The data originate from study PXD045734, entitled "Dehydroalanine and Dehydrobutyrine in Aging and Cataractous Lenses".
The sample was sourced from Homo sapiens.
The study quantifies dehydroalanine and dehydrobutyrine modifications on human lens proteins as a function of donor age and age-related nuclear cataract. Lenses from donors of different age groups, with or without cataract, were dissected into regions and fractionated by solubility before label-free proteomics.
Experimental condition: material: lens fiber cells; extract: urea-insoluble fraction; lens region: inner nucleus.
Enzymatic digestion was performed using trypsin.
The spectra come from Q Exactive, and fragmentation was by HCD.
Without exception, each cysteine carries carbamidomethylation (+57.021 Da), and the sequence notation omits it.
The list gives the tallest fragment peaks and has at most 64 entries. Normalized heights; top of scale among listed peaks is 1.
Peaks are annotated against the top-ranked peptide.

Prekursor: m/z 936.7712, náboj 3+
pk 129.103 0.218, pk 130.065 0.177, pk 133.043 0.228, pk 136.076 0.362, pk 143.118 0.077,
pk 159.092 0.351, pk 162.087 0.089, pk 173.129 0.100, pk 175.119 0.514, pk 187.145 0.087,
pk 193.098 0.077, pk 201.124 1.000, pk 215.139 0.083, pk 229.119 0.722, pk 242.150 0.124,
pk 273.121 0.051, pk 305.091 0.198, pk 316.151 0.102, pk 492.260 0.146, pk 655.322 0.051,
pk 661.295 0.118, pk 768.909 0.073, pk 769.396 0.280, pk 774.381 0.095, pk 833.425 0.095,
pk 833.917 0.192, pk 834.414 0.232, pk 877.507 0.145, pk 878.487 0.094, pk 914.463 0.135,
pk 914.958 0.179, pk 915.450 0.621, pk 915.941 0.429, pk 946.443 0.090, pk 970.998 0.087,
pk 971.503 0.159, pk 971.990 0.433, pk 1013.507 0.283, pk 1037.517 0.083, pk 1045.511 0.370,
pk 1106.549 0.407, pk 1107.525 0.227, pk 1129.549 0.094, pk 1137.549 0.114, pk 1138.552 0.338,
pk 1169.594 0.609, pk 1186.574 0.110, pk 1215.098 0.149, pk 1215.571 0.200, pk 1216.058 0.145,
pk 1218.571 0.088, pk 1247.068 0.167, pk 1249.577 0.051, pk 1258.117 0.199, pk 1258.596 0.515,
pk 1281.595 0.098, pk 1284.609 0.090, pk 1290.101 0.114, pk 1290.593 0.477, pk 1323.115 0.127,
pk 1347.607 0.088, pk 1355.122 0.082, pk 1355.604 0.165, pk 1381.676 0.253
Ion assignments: 175.119 y1 | 1169.594 y9 | 1284.609 y10 | 1381.676 y11 | 769.396 y12^2+ | 833.917 y13^2+ | 915.450 y14^2+ | 971.990 y15^2+ | 1045.511 y16^2+ | 1138.552 y17^2+ | 1218.571 y18^2+ | 1247.068 y19^2+ | 1290.593 y20^2+ | 1355.122 y21^2+ | 229.119 b2 | 316.151 b3 | 1013.507 y16-CH4SO^2+ | 1106.549 y17-CH4SO^2+ | 1129.549 y17-H2O^2+ | 1258.596 y20-CH4SO^2+ | 1281.595 y20-H2O^2+ | 1323.115 y21-CH4SO^2+ | 201.124 a2 | 305.091 int. SGC | 133.043 imm C(cam) | 136.076 imm Y | 159.092 imm W | 834.414 y13^2+ isotope
Best match: VESGCWM(ox)LYERPN(deam)YQ(deam)GQQYLLR - 60% / VESGCWM(ox)LYERPN(deam)YQGQ(deam)QYLLR - 15% / VESGCWM(ox)LYERPN(deam)YQGQQ(deam)YLLR - 15%
Protein's organism: Homo sapiens